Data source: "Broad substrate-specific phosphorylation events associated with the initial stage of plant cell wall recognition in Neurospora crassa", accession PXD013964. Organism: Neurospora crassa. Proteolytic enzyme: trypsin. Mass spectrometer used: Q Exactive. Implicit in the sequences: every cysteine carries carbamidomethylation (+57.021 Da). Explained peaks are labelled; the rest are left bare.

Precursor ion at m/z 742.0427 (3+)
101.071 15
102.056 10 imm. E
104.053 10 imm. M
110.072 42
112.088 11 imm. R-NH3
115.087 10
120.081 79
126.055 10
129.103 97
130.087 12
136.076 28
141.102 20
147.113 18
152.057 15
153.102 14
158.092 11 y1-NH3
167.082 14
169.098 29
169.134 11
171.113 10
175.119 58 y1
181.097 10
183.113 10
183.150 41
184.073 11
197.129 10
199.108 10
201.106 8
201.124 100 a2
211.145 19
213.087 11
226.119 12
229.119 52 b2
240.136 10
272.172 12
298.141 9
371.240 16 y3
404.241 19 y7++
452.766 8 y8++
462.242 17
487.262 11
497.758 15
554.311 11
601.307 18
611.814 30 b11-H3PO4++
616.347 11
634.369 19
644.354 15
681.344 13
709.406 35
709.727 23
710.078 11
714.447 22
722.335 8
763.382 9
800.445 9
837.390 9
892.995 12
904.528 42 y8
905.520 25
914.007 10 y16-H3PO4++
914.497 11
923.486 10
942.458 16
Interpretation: DIAPMPAMRRT(ph)PPPIEPVR, highly likely, 90%
Modifications: phosphorylation on T11
Monoisotopic mass: 2223.1058 Da
Precursor mass error: +0.2 ppm
Intensity explained: 29%
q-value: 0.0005
Protein: Serine/threonine protein phosphatase (NCU05303, Q7S8Z7)
Organism: Neurospora crassa
Precursor neutral mass: 2223.106 Da
Stretches of unproven order: D1-I2, A3-T11, P13-E16, P17-V18